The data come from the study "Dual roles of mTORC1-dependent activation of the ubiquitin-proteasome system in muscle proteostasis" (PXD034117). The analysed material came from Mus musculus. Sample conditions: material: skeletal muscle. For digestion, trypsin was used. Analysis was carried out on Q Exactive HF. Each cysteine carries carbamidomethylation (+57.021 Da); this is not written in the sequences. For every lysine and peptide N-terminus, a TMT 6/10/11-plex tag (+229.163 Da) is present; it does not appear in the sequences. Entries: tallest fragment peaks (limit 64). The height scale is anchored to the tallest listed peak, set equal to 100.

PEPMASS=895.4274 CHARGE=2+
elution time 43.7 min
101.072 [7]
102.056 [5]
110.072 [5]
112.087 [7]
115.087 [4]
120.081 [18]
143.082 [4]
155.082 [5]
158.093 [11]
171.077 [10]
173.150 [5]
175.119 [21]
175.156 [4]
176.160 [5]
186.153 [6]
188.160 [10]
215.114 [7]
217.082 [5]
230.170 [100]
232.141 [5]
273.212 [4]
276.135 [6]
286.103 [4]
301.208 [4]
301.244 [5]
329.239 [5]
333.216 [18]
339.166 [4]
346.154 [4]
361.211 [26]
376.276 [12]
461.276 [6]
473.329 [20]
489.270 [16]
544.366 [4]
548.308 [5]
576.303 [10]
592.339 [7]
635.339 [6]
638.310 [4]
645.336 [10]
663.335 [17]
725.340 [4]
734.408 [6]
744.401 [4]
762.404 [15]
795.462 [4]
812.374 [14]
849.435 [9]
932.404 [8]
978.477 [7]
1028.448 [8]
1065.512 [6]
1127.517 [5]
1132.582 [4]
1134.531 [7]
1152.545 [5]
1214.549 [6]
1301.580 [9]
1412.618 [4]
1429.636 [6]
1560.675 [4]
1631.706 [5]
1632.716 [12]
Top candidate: MQSSVSESSFQMGR 0.99
Monoisotopic mass: 1788.8338 Da
Bonds covered: 11 of 13
Assigned peaks:
175.119 y1
232.141 y2
638.310 y5
725.340 y6
812.374 y7
1028.448 y9
1127.517 y10
1214.549 y11
1301.580 y12
1429.636 y13
361.211 b1
489.270 b2
576.303 b3
663.335 b4
762.404 b5
849.435 b6
978.477 b7
1065.512 b8
1152.545 b9
158.093 y1-NH3
215.114 y2-NH3
346.154 y3-NH3
1412.618 y13-NH3
1134.531 b9-H2O
333.216 a1
461.276 a2
548.308 a3
635.339 a4
734.408 a5
217.082 int SE
276.135 int FQ
101.072 imm. Q
102.056 imm. E
112.087 imm. R-NH3
120.081 imm. F
230.170 whole tag